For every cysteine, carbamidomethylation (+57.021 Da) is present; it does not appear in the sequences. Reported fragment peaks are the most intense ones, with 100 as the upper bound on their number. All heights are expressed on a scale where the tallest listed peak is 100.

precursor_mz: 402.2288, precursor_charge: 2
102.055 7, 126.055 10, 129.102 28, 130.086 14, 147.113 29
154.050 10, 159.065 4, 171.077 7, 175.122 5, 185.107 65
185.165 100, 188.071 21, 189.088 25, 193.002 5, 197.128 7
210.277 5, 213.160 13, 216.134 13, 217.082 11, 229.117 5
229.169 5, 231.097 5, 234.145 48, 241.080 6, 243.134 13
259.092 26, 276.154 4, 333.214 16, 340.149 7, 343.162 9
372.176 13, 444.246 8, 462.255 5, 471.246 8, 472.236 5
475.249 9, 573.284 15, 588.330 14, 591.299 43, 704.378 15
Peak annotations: y1 147.113 | y2 234.145 | y3 333.214 | y4 462.255 | y5 591.299 | y6 704.378 | b2 213.160 | b4 471.246 | y1-H2O 129.102 | y1-NH3 130.086 | y2-H2O 216.134 | y4-H2O 444.246 | y5-H2O 573.284 | a2 185.165 | int EV 229.117 | int EE-CO 231.097 | int EE-H2O 241.080 | int IE 243.134 | int EE 259.092 | int IEE 372.176 | Imm-E 102.055
Putative IDs: {"VIEEVSK": "98%"}
PTMs: none; Formula: C35H62N8O13; Monoisotopic mass: 802.4436 Da; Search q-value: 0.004; Source protein: Fimbrin (DASC09_036160, A0AAV5QNU2); Residues: 41-47; Measured neutral mass: 802.443 Da; Residues whose order the peaks leave open: none

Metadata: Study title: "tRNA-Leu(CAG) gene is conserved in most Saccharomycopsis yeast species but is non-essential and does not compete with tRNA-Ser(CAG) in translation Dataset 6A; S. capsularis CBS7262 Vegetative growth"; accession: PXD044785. Sample origin: Saccharomycopsis capsularis. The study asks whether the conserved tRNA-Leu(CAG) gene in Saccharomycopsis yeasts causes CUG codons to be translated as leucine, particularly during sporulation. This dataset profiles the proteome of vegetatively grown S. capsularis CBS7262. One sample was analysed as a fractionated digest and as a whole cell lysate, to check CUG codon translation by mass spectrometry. Cells scraped from YPD agar; Preomics iST lysis, LysC/trypsin digestion, optional iST column fractionation; C18 nanoLC (60 min for fractions, 180 min for whole lysate) on Q Exactive, DDA top-12 HCD. Sample details: strain: CBS7262; material: cells; time: vegetative growth, 3 days; medium: YPD agar. The sample was digested using trypsin. Spectra were acquired by HCD fragmentation; the instrument was Q Exactive.